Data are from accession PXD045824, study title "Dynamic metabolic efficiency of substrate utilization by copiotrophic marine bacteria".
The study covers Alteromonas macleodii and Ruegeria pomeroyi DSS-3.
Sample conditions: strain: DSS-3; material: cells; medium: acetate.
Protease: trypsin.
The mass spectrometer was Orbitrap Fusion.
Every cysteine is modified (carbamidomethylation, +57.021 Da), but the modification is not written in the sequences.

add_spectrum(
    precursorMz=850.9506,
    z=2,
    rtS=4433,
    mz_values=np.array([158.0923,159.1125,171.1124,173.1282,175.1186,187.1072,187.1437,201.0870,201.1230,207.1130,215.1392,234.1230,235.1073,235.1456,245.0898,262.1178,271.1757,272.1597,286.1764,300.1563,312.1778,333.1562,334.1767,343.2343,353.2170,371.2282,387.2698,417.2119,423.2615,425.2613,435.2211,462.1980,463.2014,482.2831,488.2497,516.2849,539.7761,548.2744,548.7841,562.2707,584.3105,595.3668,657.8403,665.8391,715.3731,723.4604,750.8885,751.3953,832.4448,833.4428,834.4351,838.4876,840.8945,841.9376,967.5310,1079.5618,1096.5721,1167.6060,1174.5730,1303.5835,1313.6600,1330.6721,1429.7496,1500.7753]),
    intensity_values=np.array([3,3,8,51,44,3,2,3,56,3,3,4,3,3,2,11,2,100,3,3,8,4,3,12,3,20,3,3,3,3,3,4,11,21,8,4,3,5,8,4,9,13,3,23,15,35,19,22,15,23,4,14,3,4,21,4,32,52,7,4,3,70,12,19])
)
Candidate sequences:
- TVAVYAEEDKLGLHR, 0.99
Modified residues: none
Formula: C75H121N21O24
Error: -1.6 ppm
Backbone bonds with an ion: 13 of 14
Taxon: Ruegeria pomeroyi
Stretches of unproven order: T1-V2
Matched peaks: 175.12 y1 | 312.18 y2 | 425.26 y3 | 482.28 y4 | 595.37 y5 | 723.46 y6 | 838.49 y7 | 967.53 y8 | 1096.57 y9 | 548.78 y9^2 | 1167.61 y10 | 584.31 y10^2 | 1330.67 y11 | 665.84 y11^2 | 1429.75 y12 | 715.37 y12^2 | 1500.78 y13 | 750.89 y13^2 | 201.12 b2 | 272.16 b3 | 371.23 b4 | 158.09 y1-NH3 | 353.22 b4-H2O | 516.28 b5-H2O | 173.13 a2 | 343.23 a4 | 841.94 precursor-H2O^2 | 171.11 VA internal | 201.09 AE internal | 207.11 YA-CO internal | 235.11 YA internal | 334.18 AVY internal | 751.40 y13^2 M+1